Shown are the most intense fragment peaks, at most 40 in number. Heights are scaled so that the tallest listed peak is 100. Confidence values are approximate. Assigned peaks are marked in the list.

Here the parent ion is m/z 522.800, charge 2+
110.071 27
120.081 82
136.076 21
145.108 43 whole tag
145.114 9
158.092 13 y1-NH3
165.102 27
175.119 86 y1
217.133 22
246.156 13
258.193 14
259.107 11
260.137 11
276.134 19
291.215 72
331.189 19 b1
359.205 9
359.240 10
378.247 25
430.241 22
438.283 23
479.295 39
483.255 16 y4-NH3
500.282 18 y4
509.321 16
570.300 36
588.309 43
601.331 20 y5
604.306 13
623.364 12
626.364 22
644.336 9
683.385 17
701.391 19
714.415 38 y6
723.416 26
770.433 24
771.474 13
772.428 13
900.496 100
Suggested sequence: (itraq4)-WITPLDR
Confidence: fairly high
Modifications: an iTRAQ 4-plex tag on the N-terminus | Molecular formula: C46[13C]3H77N12[15N]O12 | Protein match: Guided entry of tail-anchored proteins factor 1 (Get1, Q8K0D7) | Residues: 135-141 | Protein's organism: Mus musculus | Residues whose order the peaks leave open: P4-D6

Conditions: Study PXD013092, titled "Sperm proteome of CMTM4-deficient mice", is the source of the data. The sample was sourced from Mus musculus. Sample details: material: sperm; itraq mix: Cmtm4 knockout and wild type. Protein cleavage by trypsin. The instrument used was Q Exactive.